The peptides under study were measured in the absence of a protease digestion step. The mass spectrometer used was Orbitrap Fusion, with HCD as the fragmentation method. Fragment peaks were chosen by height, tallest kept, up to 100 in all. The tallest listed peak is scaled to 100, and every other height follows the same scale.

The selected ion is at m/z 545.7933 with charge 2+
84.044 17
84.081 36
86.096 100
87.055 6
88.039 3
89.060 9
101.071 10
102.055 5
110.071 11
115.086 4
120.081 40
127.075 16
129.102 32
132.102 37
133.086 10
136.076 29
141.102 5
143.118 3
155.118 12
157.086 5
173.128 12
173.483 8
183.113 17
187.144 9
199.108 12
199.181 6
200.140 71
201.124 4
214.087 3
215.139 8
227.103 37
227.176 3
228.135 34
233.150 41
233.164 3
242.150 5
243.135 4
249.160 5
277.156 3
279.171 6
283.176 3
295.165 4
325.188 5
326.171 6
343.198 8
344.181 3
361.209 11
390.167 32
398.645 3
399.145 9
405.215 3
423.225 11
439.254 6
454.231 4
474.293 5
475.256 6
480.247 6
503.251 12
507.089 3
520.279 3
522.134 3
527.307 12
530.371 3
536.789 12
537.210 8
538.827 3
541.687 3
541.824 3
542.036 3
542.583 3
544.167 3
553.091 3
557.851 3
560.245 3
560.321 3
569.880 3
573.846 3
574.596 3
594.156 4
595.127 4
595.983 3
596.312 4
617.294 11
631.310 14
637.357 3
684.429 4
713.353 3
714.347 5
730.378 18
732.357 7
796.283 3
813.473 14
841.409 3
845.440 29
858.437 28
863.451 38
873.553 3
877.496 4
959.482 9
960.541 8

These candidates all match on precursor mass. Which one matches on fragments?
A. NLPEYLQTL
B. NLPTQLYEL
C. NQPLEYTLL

Selected: A, NLPEYLQTL. How many b and y ions match? 13 for A, 5 for B and 2 for C.

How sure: almost certain, 99%
Ions assigned:
ion	m/z
y1+	132.102
y2+	233.150
y3+	361.209
y4+	474.293
y5+	637.357
y7+	863.451
b2+	228.135
b3+	325.188
b4+	454.231
b5+	617.294
b6+	730.378
b7+	858.437
b8+	959.482
y2-H2O+	215.139
y3-H2O+	343.198
y3-NH3+	344.181
y7-H2O+	845.440
b6-NH3+	713.353
b7-NH3+	841.409
a1+	87.055
a2+	200.140
p-H2O++	536.789
int PE-CO	199.108
int PE	227.103
int LQ	242.150
int YL-CO	249.160
int YL	277.156
int PEY	390.167
int YLQ	405.215
int LPEY	503.251
int PEYLQ	631.310
int PEYLQT	732.357
immonium E-H2O	84.044
immonium L/I	86.096
immonium Q	101.071
immonium E	102.055
immonium Y	136.076